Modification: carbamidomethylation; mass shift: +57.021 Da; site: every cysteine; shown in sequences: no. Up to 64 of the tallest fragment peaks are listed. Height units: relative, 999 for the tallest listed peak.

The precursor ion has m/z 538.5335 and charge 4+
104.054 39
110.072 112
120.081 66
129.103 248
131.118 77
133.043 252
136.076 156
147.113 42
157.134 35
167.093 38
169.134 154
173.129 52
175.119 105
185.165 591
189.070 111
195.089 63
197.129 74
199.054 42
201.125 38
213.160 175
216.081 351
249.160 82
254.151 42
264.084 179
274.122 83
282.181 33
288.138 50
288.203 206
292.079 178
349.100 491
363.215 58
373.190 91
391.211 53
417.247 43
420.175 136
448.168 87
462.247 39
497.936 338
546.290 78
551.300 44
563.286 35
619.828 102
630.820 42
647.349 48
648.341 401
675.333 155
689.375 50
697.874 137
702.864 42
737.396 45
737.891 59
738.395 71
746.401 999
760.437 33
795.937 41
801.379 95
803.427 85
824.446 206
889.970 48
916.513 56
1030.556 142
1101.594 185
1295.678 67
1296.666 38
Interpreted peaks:
y1+ +R	175.119
y2+ +L	288.203
y3+ +E	417.247
y4+ +E	546.290
y5+ +E	675.333
y6+ +K	803.427
y7+ +L	916.513
y8+ +N	1030.556
y9+ +A	1101.594
y9++	551.300
y10++ +H	619.828
y11+ +G	1295.678
y11++	648.341
y12++ +V	697.874
y13++ +P	746.401
y13+++	497.936
y14++ +V	795.937
y15++ +G	824.446
y16++ +M	889.970
b2+ +VL	213.160
b3+ +C	373.190
y13-H2O++	737.396
y13-NH3++	737.891
a2+	185.165
internal GH-CO	167.093
internal VP-CO	169.134
internal MG	189.070
internal GH	195.089
internal VP	197.129
internal GVP	254.151
internal CM-CO	264.084
internal LC	274.122
internal MGV	288.138
internal CM	292.079
internal CMG	349.100
internal PVGH	391.211
internal CMGV	448.168
internal PVGHA	462.247
Imm-M	104.054
Imm-H	110.072
Imm-C(cam)	133.043
y13-NH3++ isotope	738.395
Proposed sequence: VLCMGVPVGHANLKEEELR [firm, 99%]
Chemical formula: C92H155N27O28S2
Calculated mass: 2150.0976 Da
Precursor mass error: +3.4 ppm
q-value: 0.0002
Protein's organism: Plasmodium falciparum
Neutral mass: 2150.105 Da
Order not fixed by the main ion series: V1-L2

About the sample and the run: The sample originates from Plasmodium falciparum 3D7. Conditions of this sample: strain: 3D7; material: gametocytes; extract: acid-extracted histones, in-gel digest. Enzymatic digestion was performed using trypsin. Spectrometer: Q Exactive Plus.